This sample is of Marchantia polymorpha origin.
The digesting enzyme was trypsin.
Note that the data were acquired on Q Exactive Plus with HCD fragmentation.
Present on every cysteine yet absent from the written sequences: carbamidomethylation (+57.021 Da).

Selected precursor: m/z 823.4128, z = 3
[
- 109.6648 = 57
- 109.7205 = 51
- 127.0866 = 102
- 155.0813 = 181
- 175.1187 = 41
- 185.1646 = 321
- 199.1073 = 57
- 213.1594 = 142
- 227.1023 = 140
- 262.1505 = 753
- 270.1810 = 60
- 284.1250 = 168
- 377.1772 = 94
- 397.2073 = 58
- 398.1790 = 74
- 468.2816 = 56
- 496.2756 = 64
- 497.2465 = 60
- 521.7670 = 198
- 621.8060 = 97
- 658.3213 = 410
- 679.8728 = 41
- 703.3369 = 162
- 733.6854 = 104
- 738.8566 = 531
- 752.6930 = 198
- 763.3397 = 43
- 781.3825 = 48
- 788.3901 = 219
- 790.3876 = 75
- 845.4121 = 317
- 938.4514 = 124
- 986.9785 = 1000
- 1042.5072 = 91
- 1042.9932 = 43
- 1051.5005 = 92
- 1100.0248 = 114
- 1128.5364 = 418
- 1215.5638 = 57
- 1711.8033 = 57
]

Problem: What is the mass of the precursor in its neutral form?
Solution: (m/z − 1.00728) × 3 = 2467.217 Da.

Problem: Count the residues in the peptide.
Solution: Peptide length = 22 residues.

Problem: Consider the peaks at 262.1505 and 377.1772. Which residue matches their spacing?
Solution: Subtraction gives 115.0267, which matches the residue mass of aspartate (D) (115.0269).

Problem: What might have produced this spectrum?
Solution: VLGPEPWNVAYAEPSIRPDDSR
Estimated probability: 99%

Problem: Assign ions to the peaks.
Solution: 175.1187 y(1); 262.1505 y(2); 377.1772 y(3); 521.7670 y(9)++; 621.8060 y(11)++; 703.3369 y(12)++; 738.8566 y(13)++; 788.3901 y(14)++; 845.4121 y(15)++; 938.4514 y(16)++; 986.9785 y(17)++; 1051.5005 y(18)++; 1100.0248 y(19)++; 733.6854 y(19)+++; 1128.5364 y(20)++; 752.6930 y(20)+++; 790.3876 y(21)+++; 213.1594 b(2); 270.1810 b(3); 496.2756 b(5); 1042.9932 y(18)-NH3++; 185.1646 a(2); 468.2816 a(5); 127.0866 internal GP-CO; 155.0813 internal GP; 199.1073 internal PE-CO; 227.1023 internal PE; 284.1250 internal GPE; 397.2073 internal LGPE; 398.1790 internal PWN; 497.2465 internal PWNV